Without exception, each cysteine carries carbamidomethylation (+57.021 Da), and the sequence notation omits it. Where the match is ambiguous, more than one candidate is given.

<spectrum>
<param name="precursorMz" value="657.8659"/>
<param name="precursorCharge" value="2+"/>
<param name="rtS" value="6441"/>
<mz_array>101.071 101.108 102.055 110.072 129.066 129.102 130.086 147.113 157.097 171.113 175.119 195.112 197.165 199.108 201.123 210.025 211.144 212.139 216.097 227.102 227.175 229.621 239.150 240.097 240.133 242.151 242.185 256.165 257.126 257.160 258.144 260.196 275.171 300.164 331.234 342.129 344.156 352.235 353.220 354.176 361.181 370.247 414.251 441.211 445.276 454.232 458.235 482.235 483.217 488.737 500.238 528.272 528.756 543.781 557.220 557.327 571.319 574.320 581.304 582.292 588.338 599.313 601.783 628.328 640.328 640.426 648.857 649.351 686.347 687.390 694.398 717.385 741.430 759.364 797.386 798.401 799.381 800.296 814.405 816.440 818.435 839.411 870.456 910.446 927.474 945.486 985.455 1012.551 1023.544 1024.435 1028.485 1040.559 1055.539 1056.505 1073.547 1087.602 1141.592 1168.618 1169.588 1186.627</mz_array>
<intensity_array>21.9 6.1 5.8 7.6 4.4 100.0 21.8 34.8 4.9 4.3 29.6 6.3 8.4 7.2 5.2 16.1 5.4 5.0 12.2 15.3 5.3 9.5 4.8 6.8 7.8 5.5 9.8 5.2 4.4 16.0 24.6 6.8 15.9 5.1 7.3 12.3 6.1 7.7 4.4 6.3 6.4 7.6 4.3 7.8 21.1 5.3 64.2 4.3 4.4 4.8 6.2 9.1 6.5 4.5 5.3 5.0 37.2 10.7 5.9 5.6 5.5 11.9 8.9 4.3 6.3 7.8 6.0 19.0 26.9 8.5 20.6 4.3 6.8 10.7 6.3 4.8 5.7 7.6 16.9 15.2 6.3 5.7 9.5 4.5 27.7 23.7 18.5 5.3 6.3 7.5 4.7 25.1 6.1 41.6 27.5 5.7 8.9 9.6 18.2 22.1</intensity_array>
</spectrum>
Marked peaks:
- 101.071: imm Q
- 101.108: a1
- 102.055: imm E
- 129.102: y1-H2O
- 130.086: y1-NH3
- 147.113: y1
- 242.185: b2
- 257.160: y2-H2O
- 258.144: y2-NH3
- 275.171: y2
- 352.235: b3-H2O
- 353.220: b3-NH3
- 370.247: b3
- 445.276: y4
- 528.272: y9-H2O++
- 528.756: y9-NH3++
- 574.320: y5
- 628.328: b5
- 648.857: p-H2O++
- 649.351: p-NH3++
- 816.440: y7
- 870.456: b7
- 910.446: b8-NH3
- 927.474: b8
- 945.486: y8
- 1023.544: b9-NH3
- 1040.559: b9
- 1055.539: y9-H2O
- 1073.547: y9
- 1168.618: b10
- 1186.627: y10
Proposed sequence: KLQEELEGIQK, probability 99%
Modifications: none; Formula: C57H99N15O20; Intensity explained: 44%; Organism: Homo sapiens; Order taken from the database: none

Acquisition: The sample was obtained from Homo sapiens. Recorded for this sample: material: cell line; strain: PEO4. Proteolysis: trypsin. The fragmentation method was HCD.